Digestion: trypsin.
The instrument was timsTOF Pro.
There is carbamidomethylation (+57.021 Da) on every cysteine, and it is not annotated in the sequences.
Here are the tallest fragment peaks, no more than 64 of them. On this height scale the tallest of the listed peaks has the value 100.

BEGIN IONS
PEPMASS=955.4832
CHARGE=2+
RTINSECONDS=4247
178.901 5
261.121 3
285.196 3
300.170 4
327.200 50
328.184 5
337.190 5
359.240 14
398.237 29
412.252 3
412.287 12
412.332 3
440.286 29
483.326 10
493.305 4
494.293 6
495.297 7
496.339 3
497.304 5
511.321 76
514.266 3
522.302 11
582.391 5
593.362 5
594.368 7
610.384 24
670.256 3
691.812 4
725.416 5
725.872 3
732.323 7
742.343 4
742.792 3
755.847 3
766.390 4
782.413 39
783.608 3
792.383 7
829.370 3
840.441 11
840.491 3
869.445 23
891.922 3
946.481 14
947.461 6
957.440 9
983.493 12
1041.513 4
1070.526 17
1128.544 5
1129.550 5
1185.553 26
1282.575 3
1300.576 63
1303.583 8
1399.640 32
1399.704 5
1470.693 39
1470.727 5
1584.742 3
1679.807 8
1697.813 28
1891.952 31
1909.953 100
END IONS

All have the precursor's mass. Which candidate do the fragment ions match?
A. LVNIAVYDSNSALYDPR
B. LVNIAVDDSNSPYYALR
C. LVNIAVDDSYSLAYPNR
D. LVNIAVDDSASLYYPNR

The answer is LVNIAVDDSNSPYYALR, option B.

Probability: 0.99
Marked peaks: 1909.953 is parent, 511.321 is b5, 1300.576 is y11, 327.200 is b3, 1470.693 is y13, 782.413 is y6, 1399.640 is y12, 440.286 is b4, 398.237 is internal VNIA, 1697.813 is y15, 1185.553 is y10, 610.384 is b6, 869.445 is y7, 1070.526 is y9, 359.240 is y3, 946.481 is parent-H2O++, 983.493 is y8, 412.287 is a4, 522.302 is y4, 840.441 is b8, 483.326 is a5, 1679.807 is y15-H2O, 792.383 is y14++, 494.293 is b5-NH3, 725.416 is b7, 1129.550 is b11 iso1, 1128.544 is b11, 593.362 is b6-NH3, 582.391 is a6, 493.305 is b5-H2O, 691.812 is y12-NH3++, 1041.513 is b10, 261.121 is internal PY, 1282.575 is y11-H2O